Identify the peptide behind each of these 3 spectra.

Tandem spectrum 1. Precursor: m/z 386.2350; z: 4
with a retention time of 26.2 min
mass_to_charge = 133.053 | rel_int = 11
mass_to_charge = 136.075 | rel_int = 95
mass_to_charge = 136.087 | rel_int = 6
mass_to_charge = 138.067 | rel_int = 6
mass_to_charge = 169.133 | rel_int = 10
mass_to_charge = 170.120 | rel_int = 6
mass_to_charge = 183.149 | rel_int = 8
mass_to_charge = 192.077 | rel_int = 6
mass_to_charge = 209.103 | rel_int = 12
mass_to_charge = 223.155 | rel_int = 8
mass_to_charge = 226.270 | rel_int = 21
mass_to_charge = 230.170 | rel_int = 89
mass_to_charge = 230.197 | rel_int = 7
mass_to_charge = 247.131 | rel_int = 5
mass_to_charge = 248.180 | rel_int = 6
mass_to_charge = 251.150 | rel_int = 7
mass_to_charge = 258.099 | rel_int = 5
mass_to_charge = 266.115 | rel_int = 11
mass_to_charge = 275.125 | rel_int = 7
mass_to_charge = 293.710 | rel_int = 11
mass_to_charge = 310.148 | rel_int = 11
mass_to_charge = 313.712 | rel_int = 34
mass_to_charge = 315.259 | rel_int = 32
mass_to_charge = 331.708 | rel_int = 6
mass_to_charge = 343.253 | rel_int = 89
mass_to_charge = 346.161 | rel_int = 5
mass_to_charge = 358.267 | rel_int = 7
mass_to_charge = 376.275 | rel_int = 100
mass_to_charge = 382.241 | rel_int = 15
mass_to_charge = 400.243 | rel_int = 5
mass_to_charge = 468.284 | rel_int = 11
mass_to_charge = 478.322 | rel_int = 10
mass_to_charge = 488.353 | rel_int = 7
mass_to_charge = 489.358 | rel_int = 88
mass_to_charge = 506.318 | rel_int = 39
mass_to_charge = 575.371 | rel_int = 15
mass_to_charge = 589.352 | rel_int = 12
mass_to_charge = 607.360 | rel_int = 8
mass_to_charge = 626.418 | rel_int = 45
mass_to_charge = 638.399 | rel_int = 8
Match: (+229.16)-LYTTAHHLK(+229.16) (very strong, 99%)
Calculated monoisotopic mass: 1540.9131 Da; Bond coverage: 7 of 8; Observed mass: 1540.911 Da; Order not fixed by the main ion series: T4-A5
Peaks accounted for:
mass_to_charge = 133.053 | rel_int = 11 | ann = n/a
mass_to_charge = 136.075 | rel_int = 95 | ann = Y immonium
mass_to_charge = 136.087 | rel_int = 6 | ann = n/a
mass_to_charge = 138.067 | rel_int = 6 | ann = n/a
mass_to_charge = 169.133 | rel_int = 10 | ann = n/a
mass_to_charge = 170.120 | rel_int = 6 | ann = n/a
mass_to_charge = 183.149 | rel_int = 8 | ann = n/a
mass_to_charge = 192.077 | rel_int = 6 | ann = n/a
mass_to_charge = 209.103 | rel_int = 12 | ann = internal AH
mass_to_charge = 223.155 | rel_int = 8 | ann = internal HL-CO
mass_to_charge = 226.270 | rel_int = 21 | ann = n/a
mass_to_charge = 230.170 | rel_int = 89 | ann = intact tag
mass_to_charge = 230.197 | rel_int = 7 | ann = n/a
mass_to_charge = 247.131 | rel_int = 5 | ann = internal HH-CO
mass_to_charge = 248.180 | rel_int = 6 | ann = n/a
mass_to_charge = 251.150 | rel_int = 7 | ann = internal HL
mass_to_charge = 258.099 | rel_int = 5 | ann = n/a
mass_to_charge = 266.115 | rel_int = 11 | ann = n/a
mass_to_charge = 275.125 | rel_int = 7 | ann = internal HH
mass_to_charge = 293.710 | rel_int = 11 | ann = n/a
mass_to_charge = 310.148 | rel_int = 11 | ann = internal TAH
mass_to_charge = 313.712 | rel_int = 34 | ann = y3(2+)
mass_to_charge = 315.259 | rel_int = 32 | ann = a1
mass_to_charge = 331.708 | rel_int = 6 | ann = n/a
mass_to_charge = 343.253 | rel_int = 89 | ann = b1
mass_to_charge = 346.161 | rel_int = 5 | ann = internal AHH
mass_to_charge = 358.267 | rel_int = 7 | ann = y1-H2O
mass_to_charge = 376.275 | rel_int = 100 | ann = y1
mass_to_charge = 382.241 | rel_int = 15 | ann = y4(2+)
mass_to_charge = 400.243 | rel_int = 5 | ann = n/a
mass_to_charge = 468.284 | rel_int = 11 | ann = y6(2+)
mass_to_charge = 478.322 | rel_int = 10 | ann = a2
mass_to_charge = 488.353 | rel_int = 7 | ann = n/a
mass_to_charge = 489.358 | rel_int = 88 | ann = y2
mass_to_charge = 506.318 | rel_int = 39 | ann = b2
mass_to_charge = 575.371 | rel_int = 15 | ann = n/a
mass_to_charge = 589.352 | rel_int = 12 | ann = b3-H2O
mass_to_charge = 607.360 | rel_int = 8 | ann = b3
mass_to_charge = 626.418 | rel_int = 45 | ann = y3
mass_to_charge = 638.399 | rel_int = 8 | ann = n/a

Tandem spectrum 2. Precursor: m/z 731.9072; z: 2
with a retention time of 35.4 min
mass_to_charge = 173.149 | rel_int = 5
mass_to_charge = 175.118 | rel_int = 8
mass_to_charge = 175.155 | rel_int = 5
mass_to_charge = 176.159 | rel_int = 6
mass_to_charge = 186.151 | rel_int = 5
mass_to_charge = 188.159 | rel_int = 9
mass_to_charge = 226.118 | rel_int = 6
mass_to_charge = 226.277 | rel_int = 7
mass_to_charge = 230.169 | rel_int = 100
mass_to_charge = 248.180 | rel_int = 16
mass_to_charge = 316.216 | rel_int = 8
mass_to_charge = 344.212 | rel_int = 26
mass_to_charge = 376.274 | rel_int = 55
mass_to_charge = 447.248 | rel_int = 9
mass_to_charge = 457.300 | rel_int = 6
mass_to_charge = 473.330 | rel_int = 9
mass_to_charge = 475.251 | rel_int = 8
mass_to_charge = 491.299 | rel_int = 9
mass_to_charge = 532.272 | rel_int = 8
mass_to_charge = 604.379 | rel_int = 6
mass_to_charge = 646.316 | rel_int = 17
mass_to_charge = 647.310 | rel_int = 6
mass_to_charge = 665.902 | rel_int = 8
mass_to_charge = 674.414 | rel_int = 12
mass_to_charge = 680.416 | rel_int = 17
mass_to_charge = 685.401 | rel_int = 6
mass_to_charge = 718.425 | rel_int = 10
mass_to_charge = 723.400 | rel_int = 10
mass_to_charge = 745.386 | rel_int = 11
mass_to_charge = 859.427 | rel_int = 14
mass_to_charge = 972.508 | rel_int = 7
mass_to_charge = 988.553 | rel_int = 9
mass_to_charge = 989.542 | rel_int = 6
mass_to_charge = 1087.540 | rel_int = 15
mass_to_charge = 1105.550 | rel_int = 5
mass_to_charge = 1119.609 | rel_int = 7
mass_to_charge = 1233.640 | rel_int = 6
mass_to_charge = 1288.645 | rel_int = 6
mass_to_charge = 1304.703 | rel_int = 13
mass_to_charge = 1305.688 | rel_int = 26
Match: (+229.16)-NMGNVNLDK(+229.16) (very strong, 99%)
Calculated monoisotopic mass: 1461.8015 Da; Bond coverage: 8 of 8; Protein: Rho GTPase-activating protein 29 (ARHGAP29, Q52LW3); Observed mass: 1461.800 Da; Order not fixed by the main ion series: none
Peaks accounted for:
mass_to_charge = 173.149 | rel_int = 5 | ann = n/a
mass_to_charge = 175.118 | rel_int = 8 | ann = n/a
mass_to_charge = 175.155 | rel_int = 5 | ann = n/a
mass_to_charge = 176.159 | rel_int = 6 | ann = n/a
mass_to_charge = 186.151 | rel_int = 5 | ann = n/a
mass_to_charge = 188.159 | rel_int = 9 | ann = n/a
mass_to_charge = 226.118 | rel_int = 6 | ann = n/a
mass_to_charge = 226.277 | rel_int = 7 | ann = n/a
mass_to_charge = 230.169 | rel_int = 100 | ann = intact tag
mass_to_charge = 248.180 | rel_int = 16 | ann = n/a
mass_to_charge = 316.216 | rel_int = 8 | ann = a1
mass_to_charge = 344.212 | rel_int = 26 | ann = b1
mass_to_charge = 376.274 | rel_int = 55 | ann = y1
mass_to_charge = 447.248 | rel_int = 9 | ann = n/a
mass_to_charge = 457.300 | rel_int = 6 | ann = n/a
mass_to_charge = 473.330 | rel_int = 9 | ann = n/a
mass_to_charge = 475.251 | rel_int = 8 | ann = b2
mass_to_charge = 491.299 | rel_int = 9 | ann = y2
mass_to_charge = 532.272 | rel_int = 8 | ann = b3
mass_to_charge = 604.379 | rel_int = 6 | ann = y3
mass_to_charge = 646.316 | rel_int = 17 | ann = b4
mass_to_charge = 647.310 | rel_int = 6 | ann = n/a
mass_to_charge = 665.902 | rel_int = 8 | ann = n/a
mass_to_charge = 674.414 | rel_int = 12 | ann = n/a
mass_to_charge = 680.416 | rel_int = 17 | ann = n/a
mass_to_charge = 685.401 | rel_int = 6 | ann = n/a
mass_to_charge = 718.425 | rel_int = 10 | ann = y4
mass_to_charge = 723.400 | rel_int = 10 | ann = parent-NH3(2+)
mass_to_charge = 745.386 | rel_int = 11 | ann = b5
mass_to_charge = 859.427 | rel_int = 14 | ann = b6
mass_to_charge = 972.508 | rel_int = 7 | ann = b7
mass_to_charge = 988.553 | rel_int = 9 | ann = y7
mass_to_charge = 989.542 | rel_int = 6 | ann = n/a
mass_to_charge = 1087.540 | rel_int = 15 | ann = b8
mass_to_charge = 1105.550 | rel_int = 5 | ann = n/a
mass_to_charge = 1119.609 | rel_int = 7 | ann = y8
mass_to_charge = 1233.640 | rel_int = 6 | ann = n/a
mass_to_charge = 1288.645 | rel_int = 6 | ann = n/a
mass_to_charge = 1304.703 | rel_int = 13 | ann = n/a
mass_to_charge = 1305.688 | rel_int = 26 | ann = n/a

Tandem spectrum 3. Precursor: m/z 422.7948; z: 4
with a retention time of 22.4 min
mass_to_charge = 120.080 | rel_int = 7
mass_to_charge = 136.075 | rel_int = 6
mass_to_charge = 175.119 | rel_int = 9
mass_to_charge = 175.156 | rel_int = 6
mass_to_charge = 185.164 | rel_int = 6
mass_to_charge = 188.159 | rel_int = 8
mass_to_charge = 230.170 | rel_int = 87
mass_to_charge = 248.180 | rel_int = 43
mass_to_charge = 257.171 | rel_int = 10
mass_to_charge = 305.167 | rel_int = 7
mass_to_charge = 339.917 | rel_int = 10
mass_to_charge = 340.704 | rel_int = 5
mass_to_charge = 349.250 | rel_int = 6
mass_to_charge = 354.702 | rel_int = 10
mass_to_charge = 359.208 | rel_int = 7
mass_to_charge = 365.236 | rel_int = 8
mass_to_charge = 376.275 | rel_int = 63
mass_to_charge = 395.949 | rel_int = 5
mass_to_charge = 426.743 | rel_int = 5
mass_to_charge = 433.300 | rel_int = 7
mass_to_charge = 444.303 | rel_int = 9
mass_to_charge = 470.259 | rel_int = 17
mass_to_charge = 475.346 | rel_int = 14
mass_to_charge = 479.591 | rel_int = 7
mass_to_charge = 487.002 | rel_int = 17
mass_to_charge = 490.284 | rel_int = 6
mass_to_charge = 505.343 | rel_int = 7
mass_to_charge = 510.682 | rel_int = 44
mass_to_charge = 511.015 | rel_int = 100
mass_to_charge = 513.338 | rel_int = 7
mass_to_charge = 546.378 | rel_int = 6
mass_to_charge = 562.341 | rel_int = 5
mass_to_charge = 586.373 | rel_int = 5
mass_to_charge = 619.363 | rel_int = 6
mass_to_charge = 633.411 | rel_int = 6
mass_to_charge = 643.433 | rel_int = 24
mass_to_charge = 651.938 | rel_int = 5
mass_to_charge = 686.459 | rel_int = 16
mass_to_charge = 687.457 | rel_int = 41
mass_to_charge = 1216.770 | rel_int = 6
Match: (+229.16)-TK(+229.16)K(+229.16)PAVK(+229.16) (very strong, 99%)
Calculated monoisotopic mass: 1687.1532 Da; Bond coverage: 4 of 6; Protein: Ubiquitin carboxyl-terminal hydrolase 8 (USP8, P40818); Observed mass: 1687.150 Da; Order not fixed by the main ion series: T1-K3
Peaks accounted for:
mass_to_charge = 120.080 | rel_int = 7 | ann = n/a
mass_to_charge = 136.075 | rel_int = 6 | ann = n/a
mass_to_charge = 175.119 | rel_int = 9 | ann = n/a
mass_to_charge = 175.156 | rel_int = 6 | ann = n/a
mass_to_charge = 185.164 | rel_int = 6 | ann = n/a
mass_to_charge = 188.159 | rel_int = 8 | ann = n/a
mass_to_charge = 230.170 | rel_int = 87 | ann = intact tag
mass_to_charge = 248.180 | rel_int = 43 | ann = n/a
mass_to_charge = 257.171 | rel_int = 10 | ann = n/a
mass_to_charge = 305.167 | rel_int = 7 | ann = n/a
mass_to_charge = 339.917 | rel_int = 10 | ann = n/a
mass_to_charge = 340.704 | rel_int = 5 | ann = n/a
mass_to_charge = 349.250 | rel_int = 6 | ann = b3(3+)
mass_to_charge = 354.702 | rel_int = 10 | ann = n/a
mass_to_charge = 359.208 | rel_int = 7 | ann = n/a
mass_to_charge = 365.236 | rel_int = 8 | ann = n/a
mass_to_charge = 376.275 | rel_int = 63 | ann = y1
mass_to_charge = 395.949 | rel_int = 5 | ann = n/a
mass_to_charge = 426.743 | rel_int = 5 | ann = n/a
mass_to_charge = 433.300 | rel_int = 7 | ann = n/a
mass_to_charge = 444.303 | rel_int = 9 | ann = n/a
mass_to_charge = 470.259 | rel_int = 17 | ann = n/a
mass_to_charge = 475.346 | rel_int = 14 | ann = y2
mass_to_charge = 479.591 | rel_int = 7 | ann = n/a
mass_to_charge = 487.002 | rel_int = 17 | ann = n/a
mass_to_charge = 490.284 | rel_int = 6 | ann = n/a
mass_to_charge = 505.343 | rel_int = 7 | ann = n/a
mass_to_charge = 510.682 | rel_int = 44 | ann = n/a
mass_to_charge = 511.015 | rel_int = 100 | ann = n/a
mass_to_charge = 513.338 | rel_int = 7 | ann = n/a
mass_to_charge = 546.378 | rel_int = 6 | ann = y3
mass_to_charge = 562.341 | rel_int = 5 | ann = n/a
mass_to_charge = 586.373 | rel_int = 5 | ann = n/a
mass_to_charge = 619.363 | rel_int = 6 | ann = n/a
mass_to_charge = 633.411 | rel_int = 6 | ann = n/a
mass_to_charge = 643.433 | rel_int = 24 | ann = y4
mass_to_charge = 651.938 | rel_int = 5 | ann = n/a
mass_to_charge = 686.459 | rel_int = 16 | ann = n/a
mass_to_charge = 687.457 | rel_int = 41 | ann = n/a
mass_to_charge = 1216.770 | rel_int = 6 | ann = n/a

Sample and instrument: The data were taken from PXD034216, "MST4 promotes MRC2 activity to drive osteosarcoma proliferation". This sample is of Homo sapiens origin. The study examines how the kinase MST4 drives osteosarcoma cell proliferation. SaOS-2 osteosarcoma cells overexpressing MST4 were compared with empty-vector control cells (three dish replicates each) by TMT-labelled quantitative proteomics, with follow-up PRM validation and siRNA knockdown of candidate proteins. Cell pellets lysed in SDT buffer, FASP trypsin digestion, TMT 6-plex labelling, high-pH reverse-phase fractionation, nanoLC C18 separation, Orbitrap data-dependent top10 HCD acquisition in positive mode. Experimental condition: strain: SaOS-2; material: osteosarcoma cells; tmt mix: MST4 overexpression and empty vector control, three replicates each. Protease: trypsin. Fragmentation was carried out by HCD, with Orbitrap Fusion as the instrument.